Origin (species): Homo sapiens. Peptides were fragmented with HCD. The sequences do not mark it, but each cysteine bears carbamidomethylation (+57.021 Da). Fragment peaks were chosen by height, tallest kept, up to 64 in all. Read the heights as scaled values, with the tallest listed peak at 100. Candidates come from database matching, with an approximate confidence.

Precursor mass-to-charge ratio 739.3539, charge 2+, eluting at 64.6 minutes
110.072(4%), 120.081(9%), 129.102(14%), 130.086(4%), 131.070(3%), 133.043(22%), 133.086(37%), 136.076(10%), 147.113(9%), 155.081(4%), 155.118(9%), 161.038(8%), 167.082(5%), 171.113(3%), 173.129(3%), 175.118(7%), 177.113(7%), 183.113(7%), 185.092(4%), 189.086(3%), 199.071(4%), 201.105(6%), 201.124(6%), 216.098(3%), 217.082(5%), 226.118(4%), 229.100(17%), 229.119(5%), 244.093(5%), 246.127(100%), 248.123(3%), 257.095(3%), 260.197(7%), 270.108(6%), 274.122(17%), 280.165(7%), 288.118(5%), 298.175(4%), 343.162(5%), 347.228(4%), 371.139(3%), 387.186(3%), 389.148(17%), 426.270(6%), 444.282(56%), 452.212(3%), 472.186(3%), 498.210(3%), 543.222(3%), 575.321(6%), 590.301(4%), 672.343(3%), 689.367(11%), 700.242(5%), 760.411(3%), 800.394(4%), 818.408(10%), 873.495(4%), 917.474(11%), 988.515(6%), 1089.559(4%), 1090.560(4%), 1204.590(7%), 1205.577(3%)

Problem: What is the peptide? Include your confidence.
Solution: CLDTAVENMPSLK
How sure: 99%

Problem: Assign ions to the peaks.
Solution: 147.113 is y1 +K, 260.197 is y2 +L, 347.228 is y3 +S, 444.282 is y4 +P, 575.321 is y5 +M, 689.367 is y6 +N, 818.408 is y7 +E, 917.474 is y8 +V, 988.515 is y9 +A, 1089.559 is y10 +T, 1204.590 is y11 +D, 274.122 is b2 +CL, 389.148 is b3 +D, 129.102 is y1-H2O, 130.086 is y1-NH3, 426.270 is y4-H2O, 672.343 is y6-NH3, 800.394 is y7-H2O, 371.139 is b3-H2O, 472.186 is b4-H2O, 543.222 is b5-H2O, 133.043 is a1, 246.127 is a2, 167.082 is internal PS-H2O, 171.113 is internal AV, 173.129 is internal SL-CO, 183.113 is internal SL-H2O, 185.092 is internal PS, 189.086 is internal DT-CO, 199.071 is internal DT-H2O, 201.105 is internal MP-CO, 201.124 is internal SL, 216.098 is internal EN-CO, 217.082 is internal DT, 229.100 is internal MP, 229.119 is internal LD, 244.093 is internal EN, 270.108 is internal DTA-H2O, 280.165 is internal PSL-H2O, 288.118 is internal DTA, 298.175 is internal PSL, 343.162 is internal VEN, 387.186 is internal DTAV, 1090.560 is y10+i

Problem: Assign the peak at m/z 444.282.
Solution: mz=444.282; ion=y4; description=the last 4 residues (PSLK), charge 1+

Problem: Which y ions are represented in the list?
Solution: y1, y2, y3, y4, y5, y6, y7, y8, y9, y10 and y11.